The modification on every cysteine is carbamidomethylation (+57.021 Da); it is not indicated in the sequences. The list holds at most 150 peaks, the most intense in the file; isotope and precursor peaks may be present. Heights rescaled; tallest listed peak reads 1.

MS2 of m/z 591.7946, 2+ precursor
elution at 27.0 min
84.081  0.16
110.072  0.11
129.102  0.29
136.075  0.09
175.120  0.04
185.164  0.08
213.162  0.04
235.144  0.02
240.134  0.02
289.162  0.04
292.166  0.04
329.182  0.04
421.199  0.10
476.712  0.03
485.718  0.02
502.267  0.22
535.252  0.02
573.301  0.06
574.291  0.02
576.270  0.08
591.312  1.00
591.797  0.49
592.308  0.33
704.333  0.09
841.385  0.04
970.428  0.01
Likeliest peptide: LVEHQASENR (prob. 0.99)
Modifications: none
Share of listed intensity explained: 34%
Bond coverage: 7 of 9
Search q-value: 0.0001
Observed mass: 1181.575 Da
Labelled peaks:
y1	175.12
y2	289.16
y5	576.27
y6	704.33
y7	841.39
y7²⁺	421.20
y8	970.43
y8²⁺	485.72
y9²⁺	535.25
b2	213.16
y8-H2O²⁺	476.71
a2	185.16
precursor²⁺	591.80
H immonium	110.07

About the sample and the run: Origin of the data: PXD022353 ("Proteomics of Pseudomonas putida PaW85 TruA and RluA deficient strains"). The biological material was derived from Pseudomonas putida KT2440. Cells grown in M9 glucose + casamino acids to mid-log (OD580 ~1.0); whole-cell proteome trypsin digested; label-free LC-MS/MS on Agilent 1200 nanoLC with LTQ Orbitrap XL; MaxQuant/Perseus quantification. Sample conditions: strain: PaW85 (KT2440 isogenic); material: whole cells; genotype: rluA deletion; medium: M9 glucose + casamino acids; time: mid-log phase. Protein digestion was performed with trypsin. Mass spectrometer used: LTQ Orbitrap XL.